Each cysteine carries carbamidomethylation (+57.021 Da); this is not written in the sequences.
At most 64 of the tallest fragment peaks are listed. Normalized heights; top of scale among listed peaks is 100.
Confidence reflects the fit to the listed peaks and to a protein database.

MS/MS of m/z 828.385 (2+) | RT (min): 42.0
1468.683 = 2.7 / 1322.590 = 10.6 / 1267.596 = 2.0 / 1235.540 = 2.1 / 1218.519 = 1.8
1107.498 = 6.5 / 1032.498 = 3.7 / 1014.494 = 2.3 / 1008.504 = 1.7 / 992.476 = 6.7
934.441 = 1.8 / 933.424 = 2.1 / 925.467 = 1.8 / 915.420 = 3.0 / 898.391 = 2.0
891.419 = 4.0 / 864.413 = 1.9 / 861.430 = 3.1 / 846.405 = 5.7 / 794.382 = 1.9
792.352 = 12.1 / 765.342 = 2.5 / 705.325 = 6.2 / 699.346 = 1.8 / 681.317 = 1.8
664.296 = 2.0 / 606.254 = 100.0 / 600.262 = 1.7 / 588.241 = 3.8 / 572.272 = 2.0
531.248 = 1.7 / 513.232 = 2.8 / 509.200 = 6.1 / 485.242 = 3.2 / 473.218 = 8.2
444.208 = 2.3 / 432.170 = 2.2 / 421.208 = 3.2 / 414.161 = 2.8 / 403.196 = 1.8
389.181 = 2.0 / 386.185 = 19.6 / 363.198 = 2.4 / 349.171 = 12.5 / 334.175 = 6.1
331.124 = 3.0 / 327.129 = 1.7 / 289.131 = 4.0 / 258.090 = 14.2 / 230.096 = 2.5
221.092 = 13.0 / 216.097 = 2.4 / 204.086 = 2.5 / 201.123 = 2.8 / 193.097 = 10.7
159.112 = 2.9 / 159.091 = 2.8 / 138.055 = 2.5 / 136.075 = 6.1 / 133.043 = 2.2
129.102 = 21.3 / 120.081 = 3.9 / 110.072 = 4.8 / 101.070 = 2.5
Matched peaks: immonium Q 101.070; immonium C(cam) 133.043; immonium Y 136.075; a2 193.097; int LS 201.123; int SQ 216.097; b2 221.092; int PC-CO 230.096; int PC 258.090; int CK 289.131; int SQD 331.124; b3 334.175; y3 349.171; int PCK 386.185; b4-H2O 403.196; b4 421.208; int SQDT 432.170; int LSQD 444.208; int PCKS 473.218; y4 509.200; b5-H2O 531.248; y5-H2O 588.241; y5 606.254; b6 664.296; y6 705.325; b7 765.342; y7 792.352; b8-H2O 846.405; b8 864.413; y8 891.419; b9-H2O 933.424; y9 992.476; b10-H2O 1032.498; y10 1107.498; y11-NH3 1218.519; y11 1235.540; y12 1322.590
Match: GYLSQDTVSVPCKSD (confidence 99%)
Mods: only the fixed ones; Monoisotopic mass: 1654.7509 Da; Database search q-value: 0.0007; Order taken from the database: G1-Y2, K13-D15

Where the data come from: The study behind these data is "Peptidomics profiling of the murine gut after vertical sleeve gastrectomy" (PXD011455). This sample is of Mus musculus origin. Enzyme: none (no digestion step). Instrument for these spectra: Q Exactive.